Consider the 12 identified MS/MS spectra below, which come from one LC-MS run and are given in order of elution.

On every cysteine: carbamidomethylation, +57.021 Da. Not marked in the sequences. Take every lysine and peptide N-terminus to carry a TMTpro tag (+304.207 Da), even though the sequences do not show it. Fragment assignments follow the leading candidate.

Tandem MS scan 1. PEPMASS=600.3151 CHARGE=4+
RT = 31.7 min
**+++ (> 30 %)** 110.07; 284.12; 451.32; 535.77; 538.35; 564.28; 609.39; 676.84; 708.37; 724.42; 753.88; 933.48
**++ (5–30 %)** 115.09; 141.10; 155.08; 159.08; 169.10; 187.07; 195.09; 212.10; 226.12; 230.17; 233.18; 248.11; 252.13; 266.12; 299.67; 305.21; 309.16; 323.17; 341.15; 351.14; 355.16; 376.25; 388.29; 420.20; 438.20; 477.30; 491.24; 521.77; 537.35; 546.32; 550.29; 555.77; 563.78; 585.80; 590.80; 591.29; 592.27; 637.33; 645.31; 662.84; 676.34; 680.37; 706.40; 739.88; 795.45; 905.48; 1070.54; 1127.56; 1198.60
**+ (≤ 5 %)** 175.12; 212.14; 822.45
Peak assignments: 110.07 Imm-H, 141.10 int(AP-CO), 155.08 int(PG), 159.08 int(AS), 169.10 int(AP), 187.07 int(AD), 195.09 int(HG), 212.10 int(GPG), 226.12 int(PQ), 252.13 int(PGP), 266.12 int(QH), 284.12 int(PAD), 305.21 whole tag, 309.16 int(PGPG), 323.17 int(APGP), 341.15 int(GPAD), 355.16 int(PADA), 376.25 b1, 420.20 int(PQHG), 438.20 int(PGPAD), 451.32 y1, 477.30 b2, 491.24 int(PQHGA), 535.77 b7++, 538.35 y2, 555.77 b8-NH3++, 564.28 b8++, 590.80 b9-H2O++, 591.29 b9-NH3++, 609.39 y3, 637.33 b3, 676.84 b11++, 680.37 a4, 706.40 y4-H2O, 708.37 b4, 724.42 y4, 753.88 b13++, 795.45 y5, 905.48 a6, 933.48 b6, 1070.54 b7, 1127.56 b8, 1198.60 b9
Hits:
- ATCAPQHGAPGPGPADASK (confidence 99%)
Error: -1.8 ppm | Observed mass: 2397.231 Da

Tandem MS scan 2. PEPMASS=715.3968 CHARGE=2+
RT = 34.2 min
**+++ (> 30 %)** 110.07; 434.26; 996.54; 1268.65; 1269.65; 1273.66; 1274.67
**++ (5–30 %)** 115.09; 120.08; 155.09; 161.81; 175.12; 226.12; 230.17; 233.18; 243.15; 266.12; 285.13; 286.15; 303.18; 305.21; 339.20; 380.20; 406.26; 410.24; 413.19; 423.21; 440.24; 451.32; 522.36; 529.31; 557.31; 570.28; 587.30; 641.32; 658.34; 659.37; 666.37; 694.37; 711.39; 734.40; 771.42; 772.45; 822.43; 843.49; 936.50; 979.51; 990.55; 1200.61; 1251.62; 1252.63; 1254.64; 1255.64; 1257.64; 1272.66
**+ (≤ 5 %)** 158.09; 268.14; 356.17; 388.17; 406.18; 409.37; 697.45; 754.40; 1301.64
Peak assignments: 110.07 Imm-H, 120.08 Imm-F, 158.09 y1-NH3, 175.12 y1, 226.12 int(PQ), 266.12 int(HQ), 285.13 int(FH), 286.15 y2-NH3, 303.18 y2, 305.21 whole tag, 339.20 int(PQL), 356.17 int(AFH), 406.26 a1, 410.24 int(PQLA), 413.19 int(FHQ), 423.21 y3-NH3, 434.26 b1, 440.24 y3, 557.31 int(PQLAF), 570.28 y4-NH3, 587.30 y4, 641.32 y5-NH3, 658.34 y5, 659.37 b3, 694.37 int(PQLAFH), 754.40 y6-NH3, 771.42 y6, 772.45 b4, 843.49 b5, 979.51 y8-NH3, 990.55 b6, 996.54 y8
Hits:
- EPQLAFHQR (confidence 99%)
Error: -0.6 ppm | Observed mass: 1428.779 Da

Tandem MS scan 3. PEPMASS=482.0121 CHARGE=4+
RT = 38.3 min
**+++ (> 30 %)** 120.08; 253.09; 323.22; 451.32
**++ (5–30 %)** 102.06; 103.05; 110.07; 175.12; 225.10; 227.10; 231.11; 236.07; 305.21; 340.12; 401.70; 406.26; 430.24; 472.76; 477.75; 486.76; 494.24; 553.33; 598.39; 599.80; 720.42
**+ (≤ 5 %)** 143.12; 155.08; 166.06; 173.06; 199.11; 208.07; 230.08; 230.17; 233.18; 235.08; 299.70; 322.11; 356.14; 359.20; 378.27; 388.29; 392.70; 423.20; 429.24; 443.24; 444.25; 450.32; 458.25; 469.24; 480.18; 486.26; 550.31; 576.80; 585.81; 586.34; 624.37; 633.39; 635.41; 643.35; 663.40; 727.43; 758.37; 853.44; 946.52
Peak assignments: 102.06 Imm-E, 110.07 Imm-H, 120.08 Imm-F, 155.08 int(GP), 199.11 int(PE-CO), 225.10 int(HS), 227.10 int(PE), 299.70 y2++, 305.21 whole tag, 356.14 int(PEE), 392.70 b5-H2O++, 401.70 b5++, 451.32 y1, 458.25 b6++, 477.75 parent-NH3++++, 486.76 b7++, 598.39 y2, 599.80 b9++, 727.43 y3
Hits:
- DHSGTLGPEEFK (confidence 98%)
Error: +0.3 ppm | Observed mass: 1924.019 Da

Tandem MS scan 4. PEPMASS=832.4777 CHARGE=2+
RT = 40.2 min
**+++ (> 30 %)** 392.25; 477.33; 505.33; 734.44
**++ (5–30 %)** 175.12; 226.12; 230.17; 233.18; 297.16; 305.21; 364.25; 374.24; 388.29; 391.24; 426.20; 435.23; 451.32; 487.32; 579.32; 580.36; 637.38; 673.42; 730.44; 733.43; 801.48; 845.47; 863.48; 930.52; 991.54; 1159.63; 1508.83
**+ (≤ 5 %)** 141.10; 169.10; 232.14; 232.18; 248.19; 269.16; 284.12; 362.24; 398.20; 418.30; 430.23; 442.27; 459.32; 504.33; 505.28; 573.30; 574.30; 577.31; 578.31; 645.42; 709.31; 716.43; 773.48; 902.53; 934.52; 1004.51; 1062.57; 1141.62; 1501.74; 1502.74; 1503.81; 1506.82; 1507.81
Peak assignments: 141.10 int(PA-CO), 169.10 int(PA), 226.12 int(PAG), 284.12 int(EPG), 297.16 int(PAGA), 305.21 whole tag, 364.25 a1, 392.25 b1, 426.20 int(PAGAE), 451.32 y1, 477.33 a2, 487.32 b2-H2O, 505.33 b2, 580.36 y2, 637.38 y3, 645.42 a4, 673.42 b4, 716.43 y4-H2O, 730.44 b5, 734.44 y4, 773.48 a6, 801.48 b6, 845.47 y5-H2O, 863.48 y5, 902.53 a7, 930.52 b7, 934.52 y6, 991.54 y7, 1062.57 y8, 1141.62 y9-H2O, 1159.63 y9
Hits:
- SIPAGAEPGEK (confidence 99%)
Error: -1.8 ppm | Observed mass: 1662.941 Da

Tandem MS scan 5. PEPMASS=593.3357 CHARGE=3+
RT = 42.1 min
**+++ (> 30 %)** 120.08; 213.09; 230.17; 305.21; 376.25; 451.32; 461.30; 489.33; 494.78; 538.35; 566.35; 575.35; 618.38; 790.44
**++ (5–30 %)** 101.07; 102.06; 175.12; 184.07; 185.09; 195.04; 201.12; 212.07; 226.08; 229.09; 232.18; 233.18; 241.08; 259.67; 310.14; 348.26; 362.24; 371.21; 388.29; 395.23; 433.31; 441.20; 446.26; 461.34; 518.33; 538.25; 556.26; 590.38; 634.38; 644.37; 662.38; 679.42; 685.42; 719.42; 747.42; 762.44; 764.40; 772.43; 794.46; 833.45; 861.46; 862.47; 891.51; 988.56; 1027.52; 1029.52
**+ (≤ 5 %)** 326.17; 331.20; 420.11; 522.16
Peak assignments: 101.07 Imm-Q, 305.21 whole tag, 310.14 int(PPD), 326.17 int(PDI), 362.24 b1, 433.31 a2, 441.20 int(PDID), 446.26 y5++, 451.32 y1, 461.30 b2, 494.78 y6++, 518.33 b3, 538.25 int(PPDID), 566.35 y2, 575.35 b4, 634.38 a5, 644.37 b5-H2O, 662.38 b5, 679.42 y3, 762.44 a6, 772.43 b6-H2O, 790.44 b6, 794.46 y4, 891.51 y5, 988.56 y6
Hits:
- GVGGSQPPDIDK (confidence 99%)
Error: -0.8 ppm | Observed mass: 1776.985 Da
Likely also present: AIEENNNFSK, charge 3, m/z 591.99; its peaks: 489.33 b2, 538.35 y2, 618.38 b3, 685.42 y3, 747.42 b4, 861.46 b5

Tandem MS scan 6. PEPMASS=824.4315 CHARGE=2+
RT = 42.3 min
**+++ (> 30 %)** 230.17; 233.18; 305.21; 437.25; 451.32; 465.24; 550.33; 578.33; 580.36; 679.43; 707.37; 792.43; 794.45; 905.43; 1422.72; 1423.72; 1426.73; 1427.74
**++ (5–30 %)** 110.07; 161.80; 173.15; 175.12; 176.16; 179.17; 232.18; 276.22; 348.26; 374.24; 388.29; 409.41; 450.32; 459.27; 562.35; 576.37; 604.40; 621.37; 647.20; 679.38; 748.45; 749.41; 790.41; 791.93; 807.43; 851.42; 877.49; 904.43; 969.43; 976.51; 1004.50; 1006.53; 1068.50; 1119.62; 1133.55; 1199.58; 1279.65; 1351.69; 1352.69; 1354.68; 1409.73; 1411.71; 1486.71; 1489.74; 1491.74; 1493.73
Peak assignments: 305.21 whole tag, 437.25 a1, 451.32 y1, 465.24 b1, 550.33 a2, 562.35 y2-H2O, 578.33 b2, 580.36 y2, 679.38 a3, 679.43 y3, 707.37 b3, 790.41 b4-CH4SO, 792.43 parent-CH4SO++, 794.45 y4, 877.49 y5-CH4SO, 905.43 b5-CH4SO, 969.43 b5, 1004.50 b6-CH4SO, 1006.53 y6-CH4SO, 1068.50 b6, 1119.62 y7-CH4SO, 1133.55 b7-CH4SO
Hits:
- CLEM[+15.9949]DVEK (confidence 99%)
Error: -1.2 ppm | Observed mass: 1646.848 Da

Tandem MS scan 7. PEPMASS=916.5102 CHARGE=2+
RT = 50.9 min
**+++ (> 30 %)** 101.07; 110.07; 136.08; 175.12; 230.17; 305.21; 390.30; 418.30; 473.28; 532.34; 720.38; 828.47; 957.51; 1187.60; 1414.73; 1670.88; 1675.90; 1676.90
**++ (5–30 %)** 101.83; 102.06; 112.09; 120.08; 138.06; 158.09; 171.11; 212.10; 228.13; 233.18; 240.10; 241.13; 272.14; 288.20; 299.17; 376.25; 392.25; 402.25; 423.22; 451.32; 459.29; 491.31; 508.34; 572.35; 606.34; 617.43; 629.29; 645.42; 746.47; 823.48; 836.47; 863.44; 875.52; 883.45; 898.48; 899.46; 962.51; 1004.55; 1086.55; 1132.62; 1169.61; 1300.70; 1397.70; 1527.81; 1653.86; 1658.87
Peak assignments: 101.07 Imm-Q, 102.06 Imm-E, 112.09 Imm-R-NH3, 158.09 y1-NH3, 175.12 y1, 272.14 y2-NH3, 299.17 int(QAV), 305.21 whole tag, 390.30 a1, 402.25 y3, 418.30 b1, 532.34 b2, 572.35 y5, 617.43 a3, 645.42 b3, 746.47 b4, 828.47 y7, 875.52 b5, 957.51 y8, 1004.55 b6, 1086.55 y9, 1132.62 b7, 1187.60 y10, 1300.70 y11, 1397.70 y12-NH3, 1414.73 y12
Hits:
- LNITEEQQAVLNR (confidence 98%)
Error: -3.6 ppm | Observed mass: 1831.006 Da

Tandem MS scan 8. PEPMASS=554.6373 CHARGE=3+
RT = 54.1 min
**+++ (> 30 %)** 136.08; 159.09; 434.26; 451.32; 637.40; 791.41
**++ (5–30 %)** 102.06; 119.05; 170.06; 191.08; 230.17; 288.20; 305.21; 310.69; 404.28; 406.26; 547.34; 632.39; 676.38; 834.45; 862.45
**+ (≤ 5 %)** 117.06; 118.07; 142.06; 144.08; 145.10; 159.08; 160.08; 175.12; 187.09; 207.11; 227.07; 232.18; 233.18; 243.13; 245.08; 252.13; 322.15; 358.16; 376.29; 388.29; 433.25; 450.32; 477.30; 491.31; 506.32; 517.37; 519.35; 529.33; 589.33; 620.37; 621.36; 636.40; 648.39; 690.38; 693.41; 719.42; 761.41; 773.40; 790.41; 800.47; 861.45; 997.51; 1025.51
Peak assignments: 102.06 Imm-E, 136.08 Imm-Y, 159.09 Imm-W, 227.07 int(ED-H2O), 243.13 int(LE), 245.08 int(ED), 305.21 whole tag, 310.69 y2-NH3++, 358.16 int(LED), 406.26 a1, 434.26 b1, 451.32 y1, 519.35 a2, 529.33 b2-H2O, 547.34 b2, 620.37 y2-NH3, 637.40 y2, 648.39 a3, 676.38 b3, 773.40 b4-H2O, 791.41 b4, 800.47 y3, 834.45 a5, 862.45 b5, 997.51 a6, 1025.51 b6
Hits:
- ELEDAYWK (confidence 99%)
Error: -3.4 ppm | Observed mass: 1660.890 Da
Likely also present: VIDPATATSVDLR, charge 3, m/z 554.65; its peaks: 175.12 y1, 288.20 y2, 517.37 b2, 589.33 y5, 632.39 b3, 690.38 y6, 761.41 y7

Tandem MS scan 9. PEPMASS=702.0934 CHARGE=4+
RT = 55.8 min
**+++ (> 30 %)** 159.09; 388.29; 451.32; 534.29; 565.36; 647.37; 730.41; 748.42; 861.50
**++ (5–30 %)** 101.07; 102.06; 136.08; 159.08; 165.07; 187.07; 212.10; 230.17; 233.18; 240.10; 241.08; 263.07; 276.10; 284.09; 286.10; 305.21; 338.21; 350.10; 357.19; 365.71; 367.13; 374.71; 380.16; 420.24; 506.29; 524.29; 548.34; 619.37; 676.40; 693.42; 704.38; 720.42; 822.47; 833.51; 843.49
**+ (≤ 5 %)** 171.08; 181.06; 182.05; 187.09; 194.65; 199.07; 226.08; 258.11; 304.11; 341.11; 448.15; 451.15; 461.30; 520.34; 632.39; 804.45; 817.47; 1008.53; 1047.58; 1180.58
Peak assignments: 101.07 Imm-Q, 102.06 Imm-E, 159.08 int(GE-CO), 159.09 Imm-W, 187.07 int(GE), 240.10 int(EQ-H2O), 258.11 int(EQ), 263.07 int(DM[+15.9949]), 276.10 int(M[+15.9949]Q), 286.10 int(TSD-H2O), 304.11 int(TSD), 305.21 whole tag, 350.10 int(SDM[+15.9949]), 420.24 b1, 448.15 int(DM[+15.9949]QG), 451.15 int(TSDM[+15.9949]), 451.32 y1, 506.29 a2, 534.29 b2, 548.34 y2-NH3, 565.36 y2, 619.37 a3, 647.37 b3, 676.40 y3-NH3, 693.42 y3, 720.42 a4, 730.41 b4-H2O, 748.42 b4, 804.45 y4-H2O, 822.47 y4, 833.51 a5, 843.49 b5-H2O, 861.50 b5, 1008.53 y6, 1047.58 b6, 1180.58 y8
Hits:
- DNLTLWTSDM[+15.9949]QGDGEEQNK (confidence 99%)
Error: +0.9 ppm | Observed mass: 2804.344 Da

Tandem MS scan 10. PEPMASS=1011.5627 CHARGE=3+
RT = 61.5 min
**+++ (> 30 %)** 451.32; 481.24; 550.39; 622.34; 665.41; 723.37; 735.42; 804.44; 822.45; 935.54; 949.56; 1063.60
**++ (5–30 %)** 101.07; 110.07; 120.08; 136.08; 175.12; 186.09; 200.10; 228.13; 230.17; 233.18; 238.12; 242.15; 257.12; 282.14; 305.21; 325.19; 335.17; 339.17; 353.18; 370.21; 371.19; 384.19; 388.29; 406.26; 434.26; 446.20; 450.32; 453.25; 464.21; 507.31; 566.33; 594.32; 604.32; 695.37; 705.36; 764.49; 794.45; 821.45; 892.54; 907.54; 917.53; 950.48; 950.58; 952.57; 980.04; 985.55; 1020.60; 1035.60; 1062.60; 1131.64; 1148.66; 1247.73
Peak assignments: 101.07 Imm-Q, 186.09 int(GQ), 200.10 int(AQ), 228.13 int(VQ), 242.15 int(IQ), 257.12 int(QAG), 282.14 int(PPS), 305.21 whole tag, 353.18 int(PPSA), 371.19 int(QLE), 384.19 int(PSAQ), 406.26 b1, 451.32 y1, 481.24 int(PPSAQ), 507.31 b2, 550.39 y2, 594.32 int(PPSAQL), 604.32 b3-H2O, 622.34 b3, 665.41 y3, 735.42 b4, 764.49 y4, 804.44 b5-H2O, 822.45 b5, 892.54 y5, 907.54 a6, 917.53 b6-H2O, 935.54 b6, 949.56 y6, 985.55 y16++, 1020.60 y7, 1035.60 a7, 1063.60 b7, 1131.64 y8-NH3, 1148.66 y8, 1247.73 y9
Hits:
- TTDISIQPPSAQLEVQAGQVDVK (confidence 99%)
Error: -0.8 ppm | Observed mass: 3031.666 Da

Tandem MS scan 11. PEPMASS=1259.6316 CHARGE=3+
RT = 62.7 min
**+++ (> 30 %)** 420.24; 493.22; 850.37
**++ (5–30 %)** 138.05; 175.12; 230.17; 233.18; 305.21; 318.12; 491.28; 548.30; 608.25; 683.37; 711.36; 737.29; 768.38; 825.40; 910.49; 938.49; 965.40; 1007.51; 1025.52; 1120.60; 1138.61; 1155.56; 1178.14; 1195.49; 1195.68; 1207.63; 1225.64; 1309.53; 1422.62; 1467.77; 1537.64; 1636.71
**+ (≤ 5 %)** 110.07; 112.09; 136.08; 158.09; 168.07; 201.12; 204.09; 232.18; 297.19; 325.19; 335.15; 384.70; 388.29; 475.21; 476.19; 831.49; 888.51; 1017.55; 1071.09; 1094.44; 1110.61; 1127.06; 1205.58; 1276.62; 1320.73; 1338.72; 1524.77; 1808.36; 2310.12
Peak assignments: 112.09 Imm-R-NH3, 136.08 Imm-Y, 158.09 y1-NH3, 175.12 y1, 201.12 int(LS), 305.21 whole tag, 318.12 y2-NH3, 335.15 y2, 420.24 b1, 475.21 y4-H2O, 476.19 y4-NH3, 491.28 b2, 493.22 y4, 548.30 b3, 608.25 y5, 683.37 a4, 711.36 b4, 737.29 y6, 768.38 b5, 825.40 b6, 831.49 int(PSKVD), 850.37 y7, 910.49 a7, 938.49 b7, 965.40 y8, 1007.51 b8-H2O, 1025.52 b8, 1071.09 b16++, 1094.44 y9, 1110.61 a9, 1120.60 b9-H2O, 1127.06 y17++, 1138.61 b9, 1155.56 y18++, 1178.14 b18++, 1195.49 y10, 1207.63 b10-H2O, 1225.64 b10, 1276.62 y20++, 1309.53 y11, 1338.72 b11, 1422.62 y12, 1467.77 b12, 1524.77 b13, 1537.64 y13, 1636.71 y14, 2310.12 y18
Hits:
- DAGYGGLSLSIEGPSKVDINTEDLEDGTCR (confidence 99%)
Error: +0.6 ppm | Observed mass: 3775.873 Da

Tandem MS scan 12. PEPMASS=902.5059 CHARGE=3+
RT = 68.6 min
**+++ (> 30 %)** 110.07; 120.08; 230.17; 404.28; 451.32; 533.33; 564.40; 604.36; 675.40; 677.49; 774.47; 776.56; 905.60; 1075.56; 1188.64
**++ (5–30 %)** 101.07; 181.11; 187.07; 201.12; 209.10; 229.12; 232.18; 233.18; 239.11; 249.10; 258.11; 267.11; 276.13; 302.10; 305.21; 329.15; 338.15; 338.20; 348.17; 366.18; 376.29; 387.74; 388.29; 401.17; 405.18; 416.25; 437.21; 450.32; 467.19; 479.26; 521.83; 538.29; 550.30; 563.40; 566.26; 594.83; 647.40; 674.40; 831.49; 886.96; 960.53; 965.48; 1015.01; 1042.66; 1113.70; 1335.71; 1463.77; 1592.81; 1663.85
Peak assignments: 101.07 Imm-Q, 110.07 Imm-H, 120.08 Imm-F, 181.11 int(AH-CO), 187.07 int(GE), 201.12 int(DL-CO), 209.10 int(AH), 229.12 int(DL), 239.11 int(HE-CO), 249.10 int(HE-H2O), 258.11 int(QE), 267.11 int(HE), 276.13 int(FQ), 302.10 int(GED), 305.21 whole tag, 329.15 int(QEA), 338.15 int(EAH), 348.17 int(HEV-H2O), 366.18 int(HEV), 376.29 a1, 401.17 int(VGED), 404.28 b1, 405.18 int(FQE), 437.21 int(AHEV), 451.32 y1, 467.19 int(EAHE), 479.26 int(HEVI), 521.83 y6++, 533.33 b2, 564.40 y2, 604.36 b3, 647.40 a4, 675.40 b4, 677.49 y3, 774.47 b5, 776.56 y4, 831.49 b6, 905.60 y5, 960.53 b7, 965.48 b15++, 1015.01 b16++, 1042.66 y6, 1075.56 b8, 1113.70 y7, 1188.64 b9, 1335.71 b10, 1463.77 b11, 1592.81 b12, 1663.85 b13
Hits:
- VEAAVGEDLFQEAHEVILK (confidence 99%)
Error: +1.0 ppm | Observed mass: 2704.496 Da

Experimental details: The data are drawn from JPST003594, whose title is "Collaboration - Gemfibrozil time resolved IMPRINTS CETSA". The sample was sourced from Homo sapiens. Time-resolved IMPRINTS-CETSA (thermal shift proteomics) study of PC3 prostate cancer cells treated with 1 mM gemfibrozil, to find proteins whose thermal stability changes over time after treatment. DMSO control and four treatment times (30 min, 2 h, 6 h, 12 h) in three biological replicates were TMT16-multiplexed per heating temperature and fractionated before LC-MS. The sample: strain: PC3; fraction: 7. Protease used: trypsin. Acquisition: HCD on Q Exactive.